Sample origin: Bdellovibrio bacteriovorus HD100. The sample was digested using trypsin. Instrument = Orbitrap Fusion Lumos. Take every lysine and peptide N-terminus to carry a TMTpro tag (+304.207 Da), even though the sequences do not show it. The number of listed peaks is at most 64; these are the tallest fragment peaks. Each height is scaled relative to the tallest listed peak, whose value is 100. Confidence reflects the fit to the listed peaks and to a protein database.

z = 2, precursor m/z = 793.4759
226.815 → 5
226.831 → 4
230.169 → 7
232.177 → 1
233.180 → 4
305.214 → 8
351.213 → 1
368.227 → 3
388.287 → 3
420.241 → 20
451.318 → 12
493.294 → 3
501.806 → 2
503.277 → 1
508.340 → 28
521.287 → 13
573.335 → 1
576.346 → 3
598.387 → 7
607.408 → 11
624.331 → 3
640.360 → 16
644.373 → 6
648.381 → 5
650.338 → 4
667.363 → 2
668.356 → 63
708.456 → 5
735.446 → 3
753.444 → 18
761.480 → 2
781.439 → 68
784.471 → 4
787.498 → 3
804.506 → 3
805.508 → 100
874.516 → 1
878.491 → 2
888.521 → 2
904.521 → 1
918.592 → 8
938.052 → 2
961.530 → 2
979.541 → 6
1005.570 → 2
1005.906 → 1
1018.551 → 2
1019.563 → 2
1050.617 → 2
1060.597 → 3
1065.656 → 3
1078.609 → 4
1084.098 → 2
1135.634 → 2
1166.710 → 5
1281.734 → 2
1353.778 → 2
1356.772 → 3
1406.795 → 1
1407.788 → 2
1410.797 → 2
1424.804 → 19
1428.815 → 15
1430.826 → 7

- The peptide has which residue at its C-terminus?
  Lysine (K).

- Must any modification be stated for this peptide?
  Nope.

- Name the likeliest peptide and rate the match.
  DTFIPTVGK, 0.99

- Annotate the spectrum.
  y(1) +K (451.318); y(2) +G (508.340); y(3) +V (607.408); y(4) +T (708.456); y(5) +P (805.508); y(6) +I (918.592); y(7) +F (1065.656); y(8) +T (1166.710); b(1) +D (420.241); b(2) +T (521.287); b(3) +F (668.356); b(4) +I (781.439); b(5) +P (878.491); b(6) +T (979.541); b(7) +V (1078.609); b(8) +G (1135.634); y(5)-H2O (787.498); b(2)-H2O (503.277); b(6)-H2O (961.530); b(7)-H2O (1060.597); a(2) (493.294); a(3) (640.360); a(4) (753.444); a(7) (1050.617); precursor-H2O^2 (784.471); intact tag (305.214)

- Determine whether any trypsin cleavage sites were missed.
  No site was missed.

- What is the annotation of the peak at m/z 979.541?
  Ion: b(6). m/z: 979.541. Corresponds to the first 6 residues (DTFIPT), charge 1+.